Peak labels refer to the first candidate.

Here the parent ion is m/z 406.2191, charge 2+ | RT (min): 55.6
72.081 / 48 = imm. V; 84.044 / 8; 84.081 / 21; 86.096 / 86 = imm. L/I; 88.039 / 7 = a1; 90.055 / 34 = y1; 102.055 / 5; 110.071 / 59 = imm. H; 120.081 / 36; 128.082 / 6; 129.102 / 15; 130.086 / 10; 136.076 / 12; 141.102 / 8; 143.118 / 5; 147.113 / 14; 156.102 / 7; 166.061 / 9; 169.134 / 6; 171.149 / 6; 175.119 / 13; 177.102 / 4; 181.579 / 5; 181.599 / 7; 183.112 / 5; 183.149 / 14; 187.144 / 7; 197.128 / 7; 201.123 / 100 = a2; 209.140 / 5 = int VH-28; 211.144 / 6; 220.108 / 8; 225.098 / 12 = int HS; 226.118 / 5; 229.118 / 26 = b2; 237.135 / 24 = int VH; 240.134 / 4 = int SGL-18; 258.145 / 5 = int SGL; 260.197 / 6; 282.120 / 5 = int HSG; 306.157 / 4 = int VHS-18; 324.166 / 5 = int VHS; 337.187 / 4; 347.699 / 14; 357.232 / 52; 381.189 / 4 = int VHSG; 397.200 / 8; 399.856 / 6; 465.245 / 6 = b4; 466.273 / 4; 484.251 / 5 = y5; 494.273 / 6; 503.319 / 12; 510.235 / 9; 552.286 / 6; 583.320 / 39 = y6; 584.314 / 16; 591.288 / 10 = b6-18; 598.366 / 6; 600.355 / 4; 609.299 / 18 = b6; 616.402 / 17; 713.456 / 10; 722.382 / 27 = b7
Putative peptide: DIVHSGLA
Assignment confidence: secure
Next best: -
Calculated monoisotopic mass: 810.4236 Da
Mass error: +0.1 ppm
Explained intensity: 55%
Neutral mass: 810.424 Da
Specificity: one end was not made by the enzyme
Stretches of unproven order: D1-I2, S5-G6

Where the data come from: Sampled organism(s): Homo sapiens. Sample conditions: material: sural nerve tissue, fresh frozen; extract: RIPA buffer then 8 M urea, Bullet Blender; dose: 10000 µg tissue. The peptides come from proteins digested with trypsin. Peptides were fragmented with HCD and the spectra were recorded on Orbitrap Eclipse.